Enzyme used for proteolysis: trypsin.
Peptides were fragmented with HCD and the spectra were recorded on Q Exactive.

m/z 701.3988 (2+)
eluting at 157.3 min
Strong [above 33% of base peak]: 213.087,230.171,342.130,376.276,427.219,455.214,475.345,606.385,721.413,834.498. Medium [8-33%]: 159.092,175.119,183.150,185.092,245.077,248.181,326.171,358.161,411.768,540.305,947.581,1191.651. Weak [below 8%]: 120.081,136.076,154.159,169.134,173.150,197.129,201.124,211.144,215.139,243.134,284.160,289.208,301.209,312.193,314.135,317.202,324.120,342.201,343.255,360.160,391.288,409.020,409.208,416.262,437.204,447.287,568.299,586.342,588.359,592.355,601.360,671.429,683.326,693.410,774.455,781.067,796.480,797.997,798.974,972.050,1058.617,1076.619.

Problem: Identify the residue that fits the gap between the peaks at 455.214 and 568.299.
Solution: Gap of 113.085 observed, consistent with residue mass 113.084 for leucine or isoleucine (L/I).

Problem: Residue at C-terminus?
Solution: Lysine, i.e. K.

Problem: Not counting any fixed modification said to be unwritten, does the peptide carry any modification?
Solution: Reportable modification: yes; a TMT 6/10/11-plex tag on K10.

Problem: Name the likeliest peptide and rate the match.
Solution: IPDEIIDMVK[+229.1629] (99%)

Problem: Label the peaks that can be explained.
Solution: a_2+ (183.150) | PD-CO internal (185.092) | b_2+ (211.144) | PD internal (213.087) | EI-CO internal (215.139) | intact tag (230.171) | EI internal (243.134) | DE internal (245.077) | PDE-H2O internal (324.120) | b_3+ (326.171) | PDE internal (342.130) | IID internal (342.201) | DEI internal (358.161) | IDM internal (360.160) | y_1+ (376.276) | a_4+ (427.219) | b_4-H2O+ (437.204) | b_4+ (455.214) | y_2+ (475.345) | a_5+ (540.305) | b_5+ (568.299) | y_3+ (606.385) | PDEIID internal (683.326) | y_4+ (721.413) | y_5+ (834.498) | y_6+ (947.581) | y_7-H2O+ (1058.617) | y_7+ (1076.619) | y_8+ (1191.651)

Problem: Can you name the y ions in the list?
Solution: y1, y2, y3, y4, y5, y6, y7 and y8.